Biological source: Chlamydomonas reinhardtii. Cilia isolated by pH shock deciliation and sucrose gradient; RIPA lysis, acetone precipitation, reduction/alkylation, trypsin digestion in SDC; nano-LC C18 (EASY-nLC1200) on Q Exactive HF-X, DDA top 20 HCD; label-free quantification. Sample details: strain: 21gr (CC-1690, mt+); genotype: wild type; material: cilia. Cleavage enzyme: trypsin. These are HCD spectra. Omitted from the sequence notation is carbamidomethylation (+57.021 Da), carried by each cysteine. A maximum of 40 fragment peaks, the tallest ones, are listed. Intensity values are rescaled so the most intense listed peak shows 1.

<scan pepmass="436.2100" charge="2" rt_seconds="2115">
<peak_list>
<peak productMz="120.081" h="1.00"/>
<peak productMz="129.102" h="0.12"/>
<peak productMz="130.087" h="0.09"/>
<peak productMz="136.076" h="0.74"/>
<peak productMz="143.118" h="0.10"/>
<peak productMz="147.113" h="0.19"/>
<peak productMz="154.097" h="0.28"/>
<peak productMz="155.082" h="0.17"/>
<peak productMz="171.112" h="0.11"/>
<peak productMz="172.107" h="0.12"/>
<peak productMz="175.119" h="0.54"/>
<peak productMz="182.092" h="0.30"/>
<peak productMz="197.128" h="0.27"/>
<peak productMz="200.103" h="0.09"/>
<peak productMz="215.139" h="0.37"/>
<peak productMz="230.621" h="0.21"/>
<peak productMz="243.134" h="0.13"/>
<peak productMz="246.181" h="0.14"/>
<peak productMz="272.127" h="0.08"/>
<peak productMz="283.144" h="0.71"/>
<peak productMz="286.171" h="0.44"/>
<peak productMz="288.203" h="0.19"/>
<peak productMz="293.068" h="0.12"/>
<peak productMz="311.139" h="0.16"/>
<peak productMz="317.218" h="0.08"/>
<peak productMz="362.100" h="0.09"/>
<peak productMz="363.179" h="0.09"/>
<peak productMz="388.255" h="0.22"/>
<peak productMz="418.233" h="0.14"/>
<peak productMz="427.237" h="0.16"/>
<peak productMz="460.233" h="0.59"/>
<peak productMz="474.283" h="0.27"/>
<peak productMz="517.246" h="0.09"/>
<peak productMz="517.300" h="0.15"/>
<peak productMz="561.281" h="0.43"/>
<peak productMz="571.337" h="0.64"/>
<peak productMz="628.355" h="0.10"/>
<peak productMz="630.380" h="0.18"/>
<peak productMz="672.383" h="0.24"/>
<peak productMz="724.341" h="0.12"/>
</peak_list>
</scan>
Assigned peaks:
* 120.081 = imm F
* 136.076 = imm Y
* 175.119 = y(1)
* 230.621 = y(4) 2+
* 283.144 = a(2)
* 311.139 = b(2)
* 363.179 = y(3)
* 460.233 = y(4)
* 561.281 = y(5)
* 724.341 = y(6)
Potential peptides:
  FYTPMGR, 0.99
Modified residues: none | Theoretical neutral mass: 870.4058 Da | Mass error: -0.4 ppm | Explained intensity: 45% | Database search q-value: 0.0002 | Protein: Cytochrome b5 domain-containing protein 1 (CHLRE_09g403200v5, A0A2K3DCN8) | Residues the ladder does not order: M5-G6